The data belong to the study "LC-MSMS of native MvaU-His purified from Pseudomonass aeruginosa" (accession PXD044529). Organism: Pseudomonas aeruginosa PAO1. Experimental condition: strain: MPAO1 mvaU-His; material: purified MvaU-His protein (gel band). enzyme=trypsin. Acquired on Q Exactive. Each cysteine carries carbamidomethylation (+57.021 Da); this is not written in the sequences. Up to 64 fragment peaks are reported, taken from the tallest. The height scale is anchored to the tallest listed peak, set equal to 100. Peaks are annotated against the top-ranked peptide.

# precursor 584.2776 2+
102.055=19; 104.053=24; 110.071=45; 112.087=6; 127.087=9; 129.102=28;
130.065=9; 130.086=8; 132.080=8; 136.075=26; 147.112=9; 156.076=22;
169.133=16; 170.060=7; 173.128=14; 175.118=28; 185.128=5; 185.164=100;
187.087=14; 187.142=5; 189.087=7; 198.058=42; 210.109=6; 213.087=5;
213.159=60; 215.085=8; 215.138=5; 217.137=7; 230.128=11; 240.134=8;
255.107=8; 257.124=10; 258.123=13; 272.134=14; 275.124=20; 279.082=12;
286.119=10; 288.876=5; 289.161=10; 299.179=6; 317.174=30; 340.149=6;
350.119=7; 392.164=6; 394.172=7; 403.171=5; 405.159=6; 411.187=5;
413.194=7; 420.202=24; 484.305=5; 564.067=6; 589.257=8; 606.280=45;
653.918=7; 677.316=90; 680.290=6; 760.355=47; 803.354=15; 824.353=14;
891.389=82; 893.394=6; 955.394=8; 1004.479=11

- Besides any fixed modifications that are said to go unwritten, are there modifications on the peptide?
  Yes, list oxidation on M4.

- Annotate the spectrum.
  175.118 (y_1), 289.161 (y_2), 420.202 (y_3), 606.280 (y_4), 677.316 (y_5), 824.353 (y_6), 955.394 (y_7), 213.159 (b_2), 272.134 (y_2-NH3), 403.171 (y_3-NH3), 589.257 (y_4-NH3), 760.355 (y_6-CH4SO), 891.389 (y_7-CH4SO), 1004.479 (y_8-CH4SO), 185.164 (a_2), 350.119 (MM[Oxidation]A internal), 392.164 (LMM[Oxidation] internal), 405.159 (M[Oxidation]AW internal), 104.053 (Imm-M), 112.087 (Imm-R-NH3)

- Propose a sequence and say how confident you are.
  VLMM[Oxidation]AWMNR
Certainty: very strong, 98%